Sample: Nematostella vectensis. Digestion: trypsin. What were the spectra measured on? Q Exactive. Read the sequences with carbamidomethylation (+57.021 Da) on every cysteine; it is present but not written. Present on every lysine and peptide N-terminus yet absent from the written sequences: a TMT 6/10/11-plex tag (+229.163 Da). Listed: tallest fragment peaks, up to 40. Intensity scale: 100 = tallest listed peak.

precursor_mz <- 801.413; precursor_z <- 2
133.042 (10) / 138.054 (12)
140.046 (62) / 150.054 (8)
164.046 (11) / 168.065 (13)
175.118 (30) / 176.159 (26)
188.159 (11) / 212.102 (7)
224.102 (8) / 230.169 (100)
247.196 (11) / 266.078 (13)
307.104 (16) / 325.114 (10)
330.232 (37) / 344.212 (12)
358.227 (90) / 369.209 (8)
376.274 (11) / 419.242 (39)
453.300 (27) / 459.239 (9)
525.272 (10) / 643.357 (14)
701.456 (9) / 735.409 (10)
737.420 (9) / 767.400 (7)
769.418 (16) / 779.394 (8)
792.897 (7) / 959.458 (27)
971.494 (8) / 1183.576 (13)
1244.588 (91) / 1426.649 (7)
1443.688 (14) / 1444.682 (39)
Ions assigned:
- 230.169: tag ion
- 1244.588: y12
- 358.227: b1
- 419.242: y3
- 330.232: a1
- 175.118: y1
- 959.458: y9
- 643.357: b4
- 1183.576: b10
- 971.494: b8
- 792.897: p-NH3++
Proposed sequence: QPSTPSGSPDMLR
Match probability: 90%
Next best: n/a
Modified residues: only the fixed ones
Matched intensity: 52%
Protein: SH3 domain-containing protein (NEMVEDRAFT_v1g237996, A7RG30)
Location: 268-280
Taxon: Nematostella vectensis
Observed mass: 1600.811 Da
Residues the ladder does not order: P2-T4, P5-S8, P9-D10, M11-L12